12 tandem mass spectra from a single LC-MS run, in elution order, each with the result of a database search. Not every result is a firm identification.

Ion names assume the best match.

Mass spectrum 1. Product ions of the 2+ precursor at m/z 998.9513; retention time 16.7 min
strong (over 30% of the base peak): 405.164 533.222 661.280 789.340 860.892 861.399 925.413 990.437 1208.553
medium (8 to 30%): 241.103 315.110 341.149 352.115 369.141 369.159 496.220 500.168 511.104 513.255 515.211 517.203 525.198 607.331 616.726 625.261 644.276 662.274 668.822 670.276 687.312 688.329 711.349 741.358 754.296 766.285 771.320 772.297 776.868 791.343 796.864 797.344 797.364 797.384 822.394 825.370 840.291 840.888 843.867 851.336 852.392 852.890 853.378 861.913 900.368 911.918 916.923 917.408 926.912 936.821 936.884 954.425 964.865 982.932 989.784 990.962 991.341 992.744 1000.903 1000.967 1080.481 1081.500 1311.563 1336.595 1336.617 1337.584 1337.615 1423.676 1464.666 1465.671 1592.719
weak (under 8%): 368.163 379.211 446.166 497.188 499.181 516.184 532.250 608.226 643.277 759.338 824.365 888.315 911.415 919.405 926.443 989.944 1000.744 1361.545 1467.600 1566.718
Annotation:
internal QLH 379.21
y3 405.16
b4 446.17
y4-H2O 515.21
y4-NH3 516.18
y4 533.22
y5-H2O 643.28
y5 661.28
b6-NH3 670.28
b6 687.31
y6-H2O 771.32
y6-NH3 772.30
y6 789.34
b13++ 796.86
b13++ iso1 797.36
b7 824.37
y13++ 840.89
b14-NH3++ 852.39
b14-NH3++ iso1 852.89
b14++ 860.89
b14++ iso1 861.40
y7-NH3 900.37
y7 917.41
y14-NH3++ 919.41
b15++ 925.41
y15-H2O++ 954.43
prec-H2O++ 989.94
prec-NH3++ 990.44
b9 1080.48
b10 1208.55
b11 1336.62
b11 iso1 1337.62
y11 1423.68
b12 1464.67
b12 iso1 1465.67
b13 1592.72
ID: AAC(+71.04)EQLHQQQQQQQEE
Confidence: secure, 99%
Protein match: Transcriptional activator protein Pur-alpha (PURA, Q00577)
Order not fixed by the main ion series: A1-C3

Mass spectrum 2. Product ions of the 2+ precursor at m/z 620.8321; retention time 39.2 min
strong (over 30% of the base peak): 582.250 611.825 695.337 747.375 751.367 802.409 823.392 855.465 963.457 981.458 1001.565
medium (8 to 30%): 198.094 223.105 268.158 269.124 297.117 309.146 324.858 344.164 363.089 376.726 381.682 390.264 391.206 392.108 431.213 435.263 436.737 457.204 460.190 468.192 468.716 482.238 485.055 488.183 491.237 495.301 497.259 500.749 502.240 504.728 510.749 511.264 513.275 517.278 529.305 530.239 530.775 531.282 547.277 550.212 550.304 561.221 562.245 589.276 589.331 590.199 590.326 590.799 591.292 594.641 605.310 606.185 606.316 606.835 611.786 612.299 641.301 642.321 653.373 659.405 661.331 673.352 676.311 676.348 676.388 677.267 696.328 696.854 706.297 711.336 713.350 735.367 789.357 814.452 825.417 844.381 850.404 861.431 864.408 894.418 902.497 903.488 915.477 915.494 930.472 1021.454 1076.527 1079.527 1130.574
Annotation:
y5-NH3 529.31
b5 582.25
prec-H2O++ 611.83
y6 659.41
b6 695.34
b7 823.39
b8 894.42
y8 902.50
b9-H2O 963.46
b9 981.46
y9 1001.57
b10-H2O 1076.53
ID: QE(-18.01)VQDLQASLK
Confidence: outside chance, 30%
Not ruled out: other [favoured, 70%]

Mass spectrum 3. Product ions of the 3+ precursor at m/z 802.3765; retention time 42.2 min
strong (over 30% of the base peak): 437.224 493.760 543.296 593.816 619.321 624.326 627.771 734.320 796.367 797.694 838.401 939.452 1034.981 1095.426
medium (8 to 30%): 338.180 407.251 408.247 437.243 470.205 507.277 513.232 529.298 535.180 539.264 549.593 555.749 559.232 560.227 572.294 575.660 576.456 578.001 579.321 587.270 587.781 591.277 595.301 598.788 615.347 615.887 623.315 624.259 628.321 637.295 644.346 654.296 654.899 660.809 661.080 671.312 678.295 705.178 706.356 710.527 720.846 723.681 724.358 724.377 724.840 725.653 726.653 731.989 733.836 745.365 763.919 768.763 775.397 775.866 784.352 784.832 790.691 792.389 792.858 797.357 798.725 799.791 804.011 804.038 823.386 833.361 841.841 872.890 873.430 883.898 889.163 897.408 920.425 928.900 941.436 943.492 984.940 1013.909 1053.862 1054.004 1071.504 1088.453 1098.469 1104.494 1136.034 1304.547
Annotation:
y2 338.18
y3 437.24
b9++ 493.76
b10++ 543.30
b11++ 593.82
y5 623.32
y6-H2O 706.36
y6 724.36
b13-H2O++ 724.84
b13++ 733.84
b14++ 784.35
prec-H2O+++ 796.37
y7 838.40
b8 873.43
b17++ 920.43
y8 939.45
b18++ 984.94
y19-NH3++ 1088.45
ID: VLHEAEGHIVTC(+47.98)ETNTGEVYR
Confidence: favoured, 80%
Not ruled out: other [outside chance, 20%]

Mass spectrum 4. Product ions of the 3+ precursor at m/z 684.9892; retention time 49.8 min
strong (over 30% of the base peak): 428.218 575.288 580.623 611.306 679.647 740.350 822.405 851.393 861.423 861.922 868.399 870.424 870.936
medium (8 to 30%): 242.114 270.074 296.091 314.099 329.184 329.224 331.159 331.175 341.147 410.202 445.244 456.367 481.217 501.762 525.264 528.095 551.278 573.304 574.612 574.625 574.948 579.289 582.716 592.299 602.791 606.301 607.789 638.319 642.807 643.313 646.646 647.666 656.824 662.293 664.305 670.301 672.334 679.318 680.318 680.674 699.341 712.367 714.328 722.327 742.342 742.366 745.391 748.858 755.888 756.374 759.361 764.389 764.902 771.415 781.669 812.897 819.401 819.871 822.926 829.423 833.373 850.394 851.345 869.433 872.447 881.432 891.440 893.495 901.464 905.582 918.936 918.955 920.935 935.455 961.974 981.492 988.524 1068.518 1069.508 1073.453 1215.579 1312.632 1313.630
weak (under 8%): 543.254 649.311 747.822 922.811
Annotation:
b3-H2O 314.10
y3-H2O 329.18
internal PD(-18.01)SK 410.20
internal PFSL 445.24
internal PFSLQ 573.30
y5 611.31
y17+++ 646.65
y11++ 656.82
prec-NH3+++ 679.32
y12-NH3++ 712.37
y6-H2O 722.33
y6 740.35
y13-NH3++ 755.89
y13++ 764.39
y14++ 812.90
y7-H2O 850.39
y7-NH3 851.39
y15++ 861.42
y15++ iso1 861.92
y7 868.40
y16++ 918.94
y8 981.49
y9 1068.52
y10 1215.58
y11 1312.63
y11 iso1 1313.63
ID: DTDPD(-18.01)SKPFSLQETYEAK
Confidence: favoured, 75%
Not ruled out: DTD(-18.01)PDSKPFSLQETYEAK [outside chance, 5%]; DTDPDS(-18.01)KPFSLQETYEAK [outside chance, 5%]

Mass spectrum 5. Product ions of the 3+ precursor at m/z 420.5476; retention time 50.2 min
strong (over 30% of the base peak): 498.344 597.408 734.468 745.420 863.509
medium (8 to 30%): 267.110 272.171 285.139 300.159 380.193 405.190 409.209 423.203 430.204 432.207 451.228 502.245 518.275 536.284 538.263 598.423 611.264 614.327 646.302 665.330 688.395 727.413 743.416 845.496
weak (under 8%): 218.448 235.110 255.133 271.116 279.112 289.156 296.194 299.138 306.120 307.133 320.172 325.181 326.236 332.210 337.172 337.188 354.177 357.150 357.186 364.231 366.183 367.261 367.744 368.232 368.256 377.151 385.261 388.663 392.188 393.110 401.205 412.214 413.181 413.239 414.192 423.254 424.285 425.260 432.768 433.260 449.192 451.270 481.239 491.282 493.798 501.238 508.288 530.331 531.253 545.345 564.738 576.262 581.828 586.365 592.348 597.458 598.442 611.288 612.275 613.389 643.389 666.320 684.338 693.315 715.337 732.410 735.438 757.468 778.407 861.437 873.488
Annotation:
b2 285.14
b6++ 380.19
y4-NH3 413.18
b3-H2O 414.19
y4 430.20
b3 432.21
y5 501.24
y6 614.33
b5 646.30
ID: FHFVDLAGS(-18.01)ER
Confidence: outside chance, 15%
Not ruled out: FHFVDLAGSE(-18.01)R [outside chance, 10%]; other [favoured, 75%]

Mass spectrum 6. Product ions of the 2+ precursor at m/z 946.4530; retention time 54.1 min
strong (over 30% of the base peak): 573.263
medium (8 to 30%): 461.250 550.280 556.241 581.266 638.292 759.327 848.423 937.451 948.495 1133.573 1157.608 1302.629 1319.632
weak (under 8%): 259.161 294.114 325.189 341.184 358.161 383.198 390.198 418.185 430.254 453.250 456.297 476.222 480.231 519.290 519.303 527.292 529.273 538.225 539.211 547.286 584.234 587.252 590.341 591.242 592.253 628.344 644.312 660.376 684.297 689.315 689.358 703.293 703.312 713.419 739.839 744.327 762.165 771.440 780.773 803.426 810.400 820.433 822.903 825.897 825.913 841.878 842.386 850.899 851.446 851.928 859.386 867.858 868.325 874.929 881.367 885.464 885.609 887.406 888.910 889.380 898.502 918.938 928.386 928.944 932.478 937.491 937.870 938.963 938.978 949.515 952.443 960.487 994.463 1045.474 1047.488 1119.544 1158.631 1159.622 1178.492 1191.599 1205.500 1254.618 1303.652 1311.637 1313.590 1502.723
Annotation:
y6-NH3 556.24
y6 573.26
b5 581.27
b6 638.29
y7-H2O 684.30
y8 759.33
a8 820.43
b8 848.42
y9-NH3 928.39
prec-H2O++ 937.45
b10 1133.57
y12 1254.62
b12-NH3 1302.63
y13 1311.64
b12 1319.63
ID: VDHQTGPIVWGEPGTNGQ
Confidence: favoured, 80%
Not ruled out: other [outside chance, 20%]

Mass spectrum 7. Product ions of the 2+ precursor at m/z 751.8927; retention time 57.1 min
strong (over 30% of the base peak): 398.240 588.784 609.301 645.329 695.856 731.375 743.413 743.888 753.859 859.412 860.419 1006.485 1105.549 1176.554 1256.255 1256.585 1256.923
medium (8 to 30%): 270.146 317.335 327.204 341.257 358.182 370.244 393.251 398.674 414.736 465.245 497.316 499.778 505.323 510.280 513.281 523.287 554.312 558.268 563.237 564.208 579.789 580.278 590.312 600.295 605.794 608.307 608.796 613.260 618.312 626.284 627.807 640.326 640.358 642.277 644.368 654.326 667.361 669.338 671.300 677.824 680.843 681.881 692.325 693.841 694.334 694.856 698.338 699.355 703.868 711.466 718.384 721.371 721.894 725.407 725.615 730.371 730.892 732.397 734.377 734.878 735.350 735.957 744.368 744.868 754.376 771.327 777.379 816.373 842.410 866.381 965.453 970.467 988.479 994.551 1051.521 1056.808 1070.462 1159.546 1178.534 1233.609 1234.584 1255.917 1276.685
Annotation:
a4 370.24
b4 398.24
y6 590.31
y12-H2O++ 608.31
y12-NH3++ 608.80
b6 644.37
y8 730.37
y9 859.41
y10-H2O 988.48
y10 1006.49
y11 1105.55
y12 1233.61
ID: AVVQVFEGT(-18.01)SGIDAK
Confidence: outside chance, 35%
Not ruled out: other [favoured, 65%]

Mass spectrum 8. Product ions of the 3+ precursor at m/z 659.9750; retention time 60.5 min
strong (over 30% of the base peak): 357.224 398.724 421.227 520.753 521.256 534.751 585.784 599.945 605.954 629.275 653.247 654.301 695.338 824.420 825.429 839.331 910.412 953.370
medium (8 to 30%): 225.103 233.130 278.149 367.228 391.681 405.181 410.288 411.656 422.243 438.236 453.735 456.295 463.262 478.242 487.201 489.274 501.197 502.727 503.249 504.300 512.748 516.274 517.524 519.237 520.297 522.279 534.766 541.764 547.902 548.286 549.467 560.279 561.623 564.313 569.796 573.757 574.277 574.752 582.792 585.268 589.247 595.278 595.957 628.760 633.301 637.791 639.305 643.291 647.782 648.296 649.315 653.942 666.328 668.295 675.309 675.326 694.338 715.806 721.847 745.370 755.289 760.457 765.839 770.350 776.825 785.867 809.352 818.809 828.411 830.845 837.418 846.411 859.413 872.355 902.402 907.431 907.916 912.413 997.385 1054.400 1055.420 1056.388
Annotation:
b2 225.10
y3-CH4SO 357.22
y6++ 405.18
y3 421.23
y4-CH4SO 456.30
y8-H2O++ 503.25
y4 520.30
b9++ 534.75
y10-NH3++ 573.76
b10++ 585.27
b5 629.28
prec-NH3+++ 654.30
y11-H2O++ 666.33
y11++ 675.33
y5 694.34
y6-CH4SO 745.37
b13-H2O++ 770.35
y6 809.35
b7 872.36
b15++ 902.40
y7 910.41
ID: SHFEQWGT(-18.01)LTDC(+71.04)VVM(+15.99)R
Confidence: favoured, 80%
Not ruled out: other [outside chance, 20%]

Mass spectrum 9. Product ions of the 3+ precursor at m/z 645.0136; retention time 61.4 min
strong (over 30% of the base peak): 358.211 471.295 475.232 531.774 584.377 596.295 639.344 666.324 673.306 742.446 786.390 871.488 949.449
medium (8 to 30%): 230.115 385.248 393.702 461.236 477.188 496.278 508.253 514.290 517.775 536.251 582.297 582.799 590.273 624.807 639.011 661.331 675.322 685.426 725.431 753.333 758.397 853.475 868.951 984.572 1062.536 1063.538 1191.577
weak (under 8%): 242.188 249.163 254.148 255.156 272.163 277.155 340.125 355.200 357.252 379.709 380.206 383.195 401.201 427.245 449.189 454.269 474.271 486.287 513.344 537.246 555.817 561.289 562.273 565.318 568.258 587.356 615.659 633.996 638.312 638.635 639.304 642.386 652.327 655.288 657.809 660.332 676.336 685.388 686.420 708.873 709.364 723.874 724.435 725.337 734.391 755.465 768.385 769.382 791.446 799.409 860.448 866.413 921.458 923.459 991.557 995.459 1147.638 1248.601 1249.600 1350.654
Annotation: none made
ID: unassigned

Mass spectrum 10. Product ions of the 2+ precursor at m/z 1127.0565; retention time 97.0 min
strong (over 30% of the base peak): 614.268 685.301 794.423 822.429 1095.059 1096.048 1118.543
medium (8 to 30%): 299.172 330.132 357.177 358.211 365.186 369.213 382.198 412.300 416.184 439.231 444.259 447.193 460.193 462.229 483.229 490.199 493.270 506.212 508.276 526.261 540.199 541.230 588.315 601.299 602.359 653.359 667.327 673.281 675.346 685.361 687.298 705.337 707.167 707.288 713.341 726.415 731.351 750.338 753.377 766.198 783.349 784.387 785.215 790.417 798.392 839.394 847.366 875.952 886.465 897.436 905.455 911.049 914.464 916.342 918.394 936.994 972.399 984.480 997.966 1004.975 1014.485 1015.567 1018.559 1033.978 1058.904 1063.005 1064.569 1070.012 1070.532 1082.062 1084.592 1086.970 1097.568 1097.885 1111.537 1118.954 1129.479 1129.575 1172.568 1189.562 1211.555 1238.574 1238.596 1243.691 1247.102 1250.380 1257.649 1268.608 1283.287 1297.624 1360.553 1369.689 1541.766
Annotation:
b4-NH3 365.19
b4 382.20
b5 439.23
y5 653.36
b7 685.36
a8 794.42
b8 822.43
y19++ 1070.01
prec-NH3++ 1118.54
y11 1268.61
ID: NPLGGFVHYGEVTNDFVM(+15.99)LK
Confidence: uncertain, 40%
Not ruled out: other [uncertain, 60%]

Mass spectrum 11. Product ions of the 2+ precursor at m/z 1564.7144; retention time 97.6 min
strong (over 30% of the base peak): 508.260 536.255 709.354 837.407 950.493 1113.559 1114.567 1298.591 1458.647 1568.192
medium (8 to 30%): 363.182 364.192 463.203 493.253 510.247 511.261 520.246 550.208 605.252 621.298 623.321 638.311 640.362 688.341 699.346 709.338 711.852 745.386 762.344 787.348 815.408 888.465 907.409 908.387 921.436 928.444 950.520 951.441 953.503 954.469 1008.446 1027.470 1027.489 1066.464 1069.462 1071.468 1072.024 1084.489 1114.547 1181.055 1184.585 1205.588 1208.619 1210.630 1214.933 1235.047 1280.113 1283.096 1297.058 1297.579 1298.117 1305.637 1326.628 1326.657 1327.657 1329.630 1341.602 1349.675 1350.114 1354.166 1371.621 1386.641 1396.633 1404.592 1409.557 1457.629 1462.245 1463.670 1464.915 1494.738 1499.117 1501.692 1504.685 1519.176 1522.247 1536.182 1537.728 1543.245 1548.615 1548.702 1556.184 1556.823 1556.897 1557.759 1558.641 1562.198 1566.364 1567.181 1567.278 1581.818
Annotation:
y3 363.18
y4 510.25
b4 536.26
internal PNTYE 605.25
y5-NH3 621.30
y5 638.31
y6 709.35
b6 762.34
y7 837.41
b7-H2O 907.41
y8 950.49
b8-H2O 1008.45
y9 1113.56
y9 iso1 1114.57
y10 1184.59
y23++ 1297.06
y12 1326.66
y12 iso1 1327.66
y25++ 1457.63
prec-NH3++ 1556.18
ID: TIC(+71.04)FPEYTGPNTYEDAAAYIQAQFESK
Confidence: probable, 90%
Protein match: Guanine nucleotide-binding protein G(o) subunit alpha (GNAO1, P09471)
Order not fixed by the main ion series: T1-I2, C3-F4, P5-E6, Y7-D15, E25-K27

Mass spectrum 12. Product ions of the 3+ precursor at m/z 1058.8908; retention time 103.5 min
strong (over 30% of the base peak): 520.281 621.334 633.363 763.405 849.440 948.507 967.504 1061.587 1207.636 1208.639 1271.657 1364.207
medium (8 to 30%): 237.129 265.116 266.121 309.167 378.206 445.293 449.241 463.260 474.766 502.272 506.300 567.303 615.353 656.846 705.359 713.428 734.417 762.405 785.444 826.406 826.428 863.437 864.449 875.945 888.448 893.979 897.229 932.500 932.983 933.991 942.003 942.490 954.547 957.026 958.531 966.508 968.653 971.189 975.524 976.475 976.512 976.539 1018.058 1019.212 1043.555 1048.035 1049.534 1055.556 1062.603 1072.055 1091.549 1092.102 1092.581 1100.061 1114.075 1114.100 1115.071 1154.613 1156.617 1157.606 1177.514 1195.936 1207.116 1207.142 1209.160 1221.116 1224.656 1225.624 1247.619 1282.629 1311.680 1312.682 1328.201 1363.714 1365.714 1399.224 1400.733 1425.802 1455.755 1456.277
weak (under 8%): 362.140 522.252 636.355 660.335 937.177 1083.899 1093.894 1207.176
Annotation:
b2 265.12
internal DM(+15.99)V 362.14
b3 378.21
b4 449.24
y8++ 474.77
b5-H2O 502.27
y4 506.30
b5 520.28
b6-H2O 615.35
y5 621.33
b6 633.36
y6 734.42
b7 762.41
y7-CH4SO 785.44
b15++ 826.41
y7 849.44
b8 863.44
b16++ 875.95
b17++ 932.50
y8 948.51
b9-H2O 958.53
b18-NH3++ 967.50
b9 976.54
y9 1061.59
b10 1091.55
y19++ 1100.06
b20++ 1114.08
b21-H2O++ 1154.61
y20++ 1156.62
y21++ 1207.14
y10-NH3 1207.64
y10-NH3 iso1 1208.64
b22++ 1221.12
y10 1224.66
y22++ 1271.66
y11 1311.68
y11 iso1 1312.68
y23++ 1328.20
y24++ 1363.71
y24++ iso1 1364.21
y25++ 1399.22
y26++ 1455.76
ID: TYLAALETLDN(+0.98)GKPYVISYLVDLDM(+15.99)VLK
Confidence: probable, 85%
Not ruled out: other [outside chance, 15%]
Protein match: Aldehyde dehydrogenase, mitochondrial (ALDH2, P05091)
Order not fixed by the main ion series: T1-Y2, N11-Y15, M25-K28

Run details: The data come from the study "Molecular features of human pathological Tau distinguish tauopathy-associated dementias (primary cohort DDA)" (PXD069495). organism=Homo sapiens. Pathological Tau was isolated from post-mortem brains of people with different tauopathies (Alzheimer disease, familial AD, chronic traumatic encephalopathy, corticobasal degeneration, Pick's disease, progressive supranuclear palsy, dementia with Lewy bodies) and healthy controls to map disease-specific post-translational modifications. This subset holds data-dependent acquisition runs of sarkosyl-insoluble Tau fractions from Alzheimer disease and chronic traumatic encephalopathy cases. Experimental condition: material: cerebral cortex; clinical group: chronic traumatic encephalopathy; extract: sarkosyl-insoluble fraction. Protease: trypsin. Acquired on timsTOF Pro.